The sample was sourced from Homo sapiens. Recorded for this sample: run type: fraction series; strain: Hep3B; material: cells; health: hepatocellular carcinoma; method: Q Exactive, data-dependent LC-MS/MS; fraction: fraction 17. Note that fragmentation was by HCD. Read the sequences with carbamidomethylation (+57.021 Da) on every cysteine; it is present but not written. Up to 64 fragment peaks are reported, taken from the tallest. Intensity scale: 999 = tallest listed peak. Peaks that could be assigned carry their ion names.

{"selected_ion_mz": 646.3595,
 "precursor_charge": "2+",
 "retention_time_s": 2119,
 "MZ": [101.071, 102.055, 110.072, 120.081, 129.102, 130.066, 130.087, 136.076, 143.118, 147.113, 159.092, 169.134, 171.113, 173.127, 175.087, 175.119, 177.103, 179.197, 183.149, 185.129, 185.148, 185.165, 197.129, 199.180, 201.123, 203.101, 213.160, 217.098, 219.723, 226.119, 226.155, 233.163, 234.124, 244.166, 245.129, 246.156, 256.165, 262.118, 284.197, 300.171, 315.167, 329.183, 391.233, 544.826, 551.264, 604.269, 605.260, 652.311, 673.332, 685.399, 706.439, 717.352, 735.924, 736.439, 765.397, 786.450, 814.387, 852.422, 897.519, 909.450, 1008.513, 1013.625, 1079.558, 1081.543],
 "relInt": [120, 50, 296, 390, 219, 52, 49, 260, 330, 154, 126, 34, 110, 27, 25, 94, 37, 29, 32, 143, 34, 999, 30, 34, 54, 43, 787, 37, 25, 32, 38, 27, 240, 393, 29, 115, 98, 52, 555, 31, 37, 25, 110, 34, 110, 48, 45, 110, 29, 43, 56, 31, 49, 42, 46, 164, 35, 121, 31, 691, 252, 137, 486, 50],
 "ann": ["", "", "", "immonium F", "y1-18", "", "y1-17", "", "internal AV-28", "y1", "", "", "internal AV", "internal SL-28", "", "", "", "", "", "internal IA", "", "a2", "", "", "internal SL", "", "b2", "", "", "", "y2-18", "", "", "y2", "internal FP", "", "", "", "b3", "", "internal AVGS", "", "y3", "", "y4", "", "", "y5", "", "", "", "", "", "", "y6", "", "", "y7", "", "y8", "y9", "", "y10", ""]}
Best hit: VIAVGSLTCFPK
Confidence: almost certain
Mods: only the fixed ones
Elemental formula: C59H98N14O16S
Matched intensity: 69%
Bond coverage: 10 of 11
From protein: Transmembrane protein 131 (TMEM131, Q92545)
Location: 665-676
Stretches of unproven order: V1-I2